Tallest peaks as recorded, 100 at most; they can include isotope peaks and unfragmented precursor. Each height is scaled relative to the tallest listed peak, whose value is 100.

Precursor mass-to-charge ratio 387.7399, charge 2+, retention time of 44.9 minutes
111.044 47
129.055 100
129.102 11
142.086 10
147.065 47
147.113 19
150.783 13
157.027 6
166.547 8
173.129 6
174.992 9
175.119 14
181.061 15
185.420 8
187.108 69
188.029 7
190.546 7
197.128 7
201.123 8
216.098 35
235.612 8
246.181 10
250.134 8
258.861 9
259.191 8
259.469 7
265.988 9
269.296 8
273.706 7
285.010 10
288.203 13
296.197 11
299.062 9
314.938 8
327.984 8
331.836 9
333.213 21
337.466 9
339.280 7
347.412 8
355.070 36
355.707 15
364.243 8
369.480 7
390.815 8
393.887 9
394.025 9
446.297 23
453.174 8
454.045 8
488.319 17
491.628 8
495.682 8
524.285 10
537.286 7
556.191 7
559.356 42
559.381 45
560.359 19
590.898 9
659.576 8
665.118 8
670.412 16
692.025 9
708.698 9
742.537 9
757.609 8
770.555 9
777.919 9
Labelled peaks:
ion	m/z
y5	559.381
b2	216.098
y4	446.297
y3	333.213
y1	147.113
y6-NH3	670.412
y1-H2O	129.102
y2	246.181
What it could be:
1. SQILSVK [0.99]
Elemental formula: C34H63N9O11
Precursor error: +0.7 ppm
Share of listed intensity explained: 18%
Bonds covered: 5 of 6
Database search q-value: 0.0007
Precursor neutral mass: 773.465 Da

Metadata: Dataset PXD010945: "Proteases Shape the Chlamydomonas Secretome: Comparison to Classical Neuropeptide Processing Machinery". Sample species: Chlamydomonas reinhardtii. Soluble mating secretome separated by SDS-PAGE, gel slices in-gel digested with trypsin; nanoUPLC C18 reversed-phase, 3-35% acetonitrile gradient, Orbitrap Fusion DDA; Mascot search. Sample conditions: material: soluble secretome of mating gametes; extract: SDS-PAGE gel slice, tryptic digest. The proteins were cleaved with trypsin. Spectrometer: Orbitrap Fusion.